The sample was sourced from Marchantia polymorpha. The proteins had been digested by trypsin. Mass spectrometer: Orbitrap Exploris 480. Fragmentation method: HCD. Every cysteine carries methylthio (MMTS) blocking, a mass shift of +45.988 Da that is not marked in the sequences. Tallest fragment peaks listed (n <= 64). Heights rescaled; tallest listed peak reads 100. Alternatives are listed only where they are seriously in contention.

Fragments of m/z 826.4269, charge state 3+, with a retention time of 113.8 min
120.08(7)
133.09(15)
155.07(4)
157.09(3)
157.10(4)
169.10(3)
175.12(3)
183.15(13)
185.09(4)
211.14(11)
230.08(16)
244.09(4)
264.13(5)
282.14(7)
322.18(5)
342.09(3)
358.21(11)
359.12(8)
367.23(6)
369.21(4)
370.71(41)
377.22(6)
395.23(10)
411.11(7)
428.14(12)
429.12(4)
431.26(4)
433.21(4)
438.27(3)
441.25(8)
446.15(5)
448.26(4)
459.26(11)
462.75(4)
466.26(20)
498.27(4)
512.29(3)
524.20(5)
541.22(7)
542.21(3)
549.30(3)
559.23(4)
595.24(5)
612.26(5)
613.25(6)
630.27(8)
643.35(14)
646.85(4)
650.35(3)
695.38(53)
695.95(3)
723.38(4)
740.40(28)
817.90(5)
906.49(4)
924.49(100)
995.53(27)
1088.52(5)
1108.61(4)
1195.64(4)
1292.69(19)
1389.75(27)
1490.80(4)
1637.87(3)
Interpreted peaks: 175.12 = y1, 433.21 = y4, 643.35 = y6, 322.18 = y6++, 740.40 = y7, 370.71 = y7++, 924.49 = y9, 462.75 = y9++, 995.53 = y10, 498.27 = y10++, 1108.61 = y11, 1195.64 = y12, 1292.69 = y13, 646.85 = y13++, 1389.75 = y14, 695.38 = y14++, 1490.80 = y15, 1637.87 = y16, 230.08 = b2, 359.12 = b3, 446.15 = b4, 559.23 = b5, 630.27 = b6, 1088.52 = b10, 723.38 = y7-NH3, 342.09 = b3-NH3, 428.14 = b4-H2O, 429.12 = b4-NH3, 541.22 = b5-H2O, 542.21 = b5-NH3, 612.26 = b6-H2O, 613.25 = b6-NH3, 157.10 = int(PS-CO), 169.10 = int(AP), 183.15 = int(PI-CO), 185.09 = int(PS), 211.14 = int(PI), 244.09 = int(NE), 264.13 = int(PPS-H2O), 282.14 = int(PPS), 358.21 = int(PIF), 369.21 = int(SLAP), 395.23 = int(PPSI), 459.26 = int(PIFT), 466.26 = int(PPSIA), 549.30 = int(PSPPIG), 120.08 = immonium F
Candidate: DNESLAPIFTPPSIAPSPPIGSNR (0.99)
PTMs: none
Calculated monoisotopic mass: 2476.2598 Da
Intensity explained: 86%
Bonds covered: 17 of 23
Observed mass: 2476.259 Da